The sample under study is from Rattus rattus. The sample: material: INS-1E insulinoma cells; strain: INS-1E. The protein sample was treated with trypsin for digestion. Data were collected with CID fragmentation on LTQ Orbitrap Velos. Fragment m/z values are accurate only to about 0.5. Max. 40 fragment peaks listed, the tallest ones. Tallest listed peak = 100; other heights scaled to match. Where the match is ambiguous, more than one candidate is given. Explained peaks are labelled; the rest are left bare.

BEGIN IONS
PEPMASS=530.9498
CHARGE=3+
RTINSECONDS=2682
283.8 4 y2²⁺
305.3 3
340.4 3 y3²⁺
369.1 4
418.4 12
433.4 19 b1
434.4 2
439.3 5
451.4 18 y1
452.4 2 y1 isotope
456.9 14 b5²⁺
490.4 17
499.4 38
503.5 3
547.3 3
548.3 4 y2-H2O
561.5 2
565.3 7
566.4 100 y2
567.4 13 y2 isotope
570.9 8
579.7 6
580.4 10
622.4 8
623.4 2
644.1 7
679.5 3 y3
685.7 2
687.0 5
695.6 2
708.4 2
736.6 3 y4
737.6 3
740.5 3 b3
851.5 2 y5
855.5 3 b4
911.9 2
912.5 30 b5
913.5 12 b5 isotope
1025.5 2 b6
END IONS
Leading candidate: [iTRAQ8plex]-QFC[Carbamidomethyl]DGIDK[iTRAQ8plex] (high)
Mods: an iTRAQ 8-plex tag on the N-terminus, carbamidomethylation on C3 and an iTRAQ 8-plex tag on K8; Formula: C55[13C]14H111N17[15N]2O21S; Monoisotopic mass: 1589.8333 Da; Intensity explained: 60%; Cleavages seen: 6 of 7; Observed mass: 1589.828 Da; Residues the ladder does not order: F2-C3